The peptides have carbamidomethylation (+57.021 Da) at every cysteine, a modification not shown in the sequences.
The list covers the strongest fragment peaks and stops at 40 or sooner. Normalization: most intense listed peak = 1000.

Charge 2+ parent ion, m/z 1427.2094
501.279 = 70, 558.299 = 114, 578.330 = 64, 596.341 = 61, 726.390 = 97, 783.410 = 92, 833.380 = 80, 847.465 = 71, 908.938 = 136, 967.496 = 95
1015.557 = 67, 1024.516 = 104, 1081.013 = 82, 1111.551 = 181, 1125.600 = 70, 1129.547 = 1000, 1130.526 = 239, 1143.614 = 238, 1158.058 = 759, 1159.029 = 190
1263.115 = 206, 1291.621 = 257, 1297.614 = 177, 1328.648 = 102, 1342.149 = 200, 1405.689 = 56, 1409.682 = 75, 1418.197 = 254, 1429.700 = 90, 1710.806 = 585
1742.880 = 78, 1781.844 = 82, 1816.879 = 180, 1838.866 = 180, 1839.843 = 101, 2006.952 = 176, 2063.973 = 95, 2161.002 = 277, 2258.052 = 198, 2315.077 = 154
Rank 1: GLTGPIGPPGPAGAP(+15.99)GDKGESGPSGPAGPTGAR
Conf.: moderate, 65%
Runners-up: other - very low, 35%
Marked peaks:
mz,ion
1129.547,y26++
1158.058,y27++
1710.806,y19
2161.002,y25
1291.621,y30++
1418.197,p-H2O++
1143.614,b14
1263.115,y29++
1342.149,y31++
1111.551,y13
1838.866,y21
1297.614,y15
2006.952,y23
2315.077,y27
558.299,y6
1024.516,y12
726.390,y8
2063.973,y24
967.496,y11
783.410,y9
1781.844,y20
1081.013,y25++
1742.880,b20
847.465,b10
501.279,y5
1125.600,b14-H2O
1015.557,b12
578.330,b7-H2O
596.341,b7

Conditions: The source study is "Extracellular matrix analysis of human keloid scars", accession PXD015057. Taxonomy: Homo sapiens. Conditions of this sample: material: dermis (de-epithelialized skin); extract: 4 M guanidine hydrochloride (integral ECM fraction). Digestion was done with trypsin. Recorded on Q Exactive.